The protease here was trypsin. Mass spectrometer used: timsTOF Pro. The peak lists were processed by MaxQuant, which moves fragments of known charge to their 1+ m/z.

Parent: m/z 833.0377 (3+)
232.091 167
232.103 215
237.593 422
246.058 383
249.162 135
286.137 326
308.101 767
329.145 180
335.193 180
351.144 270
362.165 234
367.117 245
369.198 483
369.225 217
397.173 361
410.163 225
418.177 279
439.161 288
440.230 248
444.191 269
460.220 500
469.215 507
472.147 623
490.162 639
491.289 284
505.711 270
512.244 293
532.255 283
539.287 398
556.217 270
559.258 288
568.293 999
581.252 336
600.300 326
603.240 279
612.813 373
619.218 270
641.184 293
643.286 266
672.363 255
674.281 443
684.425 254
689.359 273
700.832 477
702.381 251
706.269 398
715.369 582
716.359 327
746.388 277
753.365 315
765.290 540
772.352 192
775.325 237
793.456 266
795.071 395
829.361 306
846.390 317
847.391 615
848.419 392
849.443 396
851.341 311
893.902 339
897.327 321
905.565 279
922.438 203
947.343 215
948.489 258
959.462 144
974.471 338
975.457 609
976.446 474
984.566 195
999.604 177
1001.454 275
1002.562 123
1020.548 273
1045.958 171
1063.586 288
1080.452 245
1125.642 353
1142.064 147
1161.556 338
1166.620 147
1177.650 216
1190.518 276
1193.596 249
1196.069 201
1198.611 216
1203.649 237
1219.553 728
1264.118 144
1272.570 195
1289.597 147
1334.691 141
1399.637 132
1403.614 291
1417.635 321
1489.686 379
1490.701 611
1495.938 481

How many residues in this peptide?
Its length is 22 residues.

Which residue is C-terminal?
Arginine (R)

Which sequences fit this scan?
FC[Carbamidomethyl]VDN[Deamidated]GAMIAQAGWEMFQAGHR
Est. probability: 90%

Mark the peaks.
y3 369.198 | y4 440.230 | y5 568.293 | y6 715.369 | y7 846.390 | y8 975.457 | y11 1289.597 | y12 1417.635 | y19++ 1045.958 | b2 308.101 | b7 765.290 | b10 1080.452 | y7-NH3 829.361 | y11-NH3 1272.570 | y12-H2O 1399.637 | y16-NH3++ 893.902 | y17-NH3++ 922.438 | b5-H2O 619.218 | b11-H2O 1190.518 | internal C[Carbamidomethyl]VDN[Deamidated] 490.162

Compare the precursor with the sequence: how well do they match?
Error +5.6 ppm vs. calculated m/z 833.0330.

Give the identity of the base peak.
Ion y5 is the peak at m/z 568.293: the last 5 residues (QAGHR), charge 1+.

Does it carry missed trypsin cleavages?
Missed sites: 0.